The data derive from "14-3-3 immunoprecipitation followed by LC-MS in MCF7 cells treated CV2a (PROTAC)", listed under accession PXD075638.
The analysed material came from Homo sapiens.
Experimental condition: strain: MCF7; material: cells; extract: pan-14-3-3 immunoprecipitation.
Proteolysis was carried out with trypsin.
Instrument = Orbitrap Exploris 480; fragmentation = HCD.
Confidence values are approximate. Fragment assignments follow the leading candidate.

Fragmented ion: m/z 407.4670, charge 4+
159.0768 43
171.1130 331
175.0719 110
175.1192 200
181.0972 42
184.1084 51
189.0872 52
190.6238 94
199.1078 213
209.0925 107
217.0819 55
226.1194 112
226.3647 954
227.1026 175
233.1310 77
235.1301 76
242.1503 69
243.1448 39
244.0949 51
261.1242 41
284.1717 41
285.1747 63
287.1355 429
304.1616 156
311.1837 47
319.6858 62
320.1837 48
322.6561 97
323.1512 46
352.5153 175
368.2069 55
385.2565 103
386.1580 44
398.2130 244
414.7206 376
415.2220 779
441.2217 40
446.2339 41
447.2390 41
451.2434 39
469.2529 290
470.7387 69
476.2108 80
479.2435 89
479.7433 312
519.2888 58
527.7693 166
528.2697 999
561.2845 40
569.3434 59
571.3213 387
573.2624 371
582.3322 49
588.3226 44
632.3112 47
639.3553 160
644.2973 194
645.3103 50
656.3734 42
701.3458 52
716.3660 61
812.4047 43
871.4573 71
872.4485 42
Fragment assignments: y2 +HK 284.1717, y4 +GG 398.2130, y5 +A 469.2529, y5(2+) 235.1301, y6 +L 582.3322, y7 +G 639.3553, y7(2+) 320.1837, y11(2+) 519.2888, b2 +SS 175.0719, y8-NH3(2+) 368.2069, b3-H2O 244.0949, b6-NH3 573.2624
Peptide: SSSEAKPTSLGLAGGHK (probable, 90%)
Mods: none
Elemental formula: C68H115N21O25
Monoisotopic mass: 1625.8373 Da
Precursor error: +1.0 ppm
Explained intensity: 16%
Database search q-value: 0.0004
From protein: Protein capicua homolog (CIC, Q96RK0)
Species: Homo sapiens
Precursor neutral mass: 1625.839 Da
Order not shown by the fragments: S3-K6, P7-L10, H16-K17